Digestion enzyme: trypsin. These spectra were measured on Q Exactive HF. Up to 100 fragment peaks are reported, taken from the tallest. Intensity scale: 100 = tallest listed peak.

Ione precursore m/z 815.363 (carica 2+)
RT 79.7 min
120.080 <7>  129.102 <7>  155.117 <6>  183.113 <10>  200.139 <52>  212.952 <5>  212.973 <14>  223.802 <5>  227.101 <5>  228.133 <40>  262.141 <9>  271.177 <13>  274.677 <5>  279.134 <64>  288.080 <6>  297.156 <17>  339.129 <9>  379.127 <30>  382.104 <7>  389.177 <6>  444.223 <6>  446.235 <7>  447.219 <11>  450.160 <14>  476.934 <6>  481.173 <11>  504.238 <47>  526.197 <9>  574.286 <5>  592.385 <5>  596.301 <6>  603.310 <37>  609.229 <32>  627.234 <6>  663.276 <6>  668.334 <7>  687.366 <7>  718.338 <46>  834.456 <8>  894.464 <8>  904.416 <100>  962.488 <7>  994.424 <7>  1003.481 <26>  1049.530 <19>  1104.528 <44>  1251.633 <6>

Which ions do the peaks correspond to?
262.141 = y2; 447.219 = y4; 504.238 = y5; 603.310 = y6; 718.338 = y7; 904.416 = y8; 1003.481 = y9; 1104.528 = y10; 228.133 = b2; 379.127 = b3; 526.197 = b4; 627.234 = b5; 129.102 = y1-18; 609.229 = b5-18; 200.139 = a2; 120.080 = Imm-F

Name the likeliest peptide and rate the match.
NIC[+47.9847]FTVWDVGGQDK
Est. probability: 0.90

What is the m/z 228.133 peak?
The identity of the m/z 228.133 peak is b2: the first 2 residues (NI), charge 1+.

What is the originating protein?
ADP-ribosylation factor 4 (ARF4, Q3SZF2), residues 60 to 73 (shared; other genes: 1).

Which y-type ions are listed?
y2, y4, y5, y6, y7, y8, y9 and y10.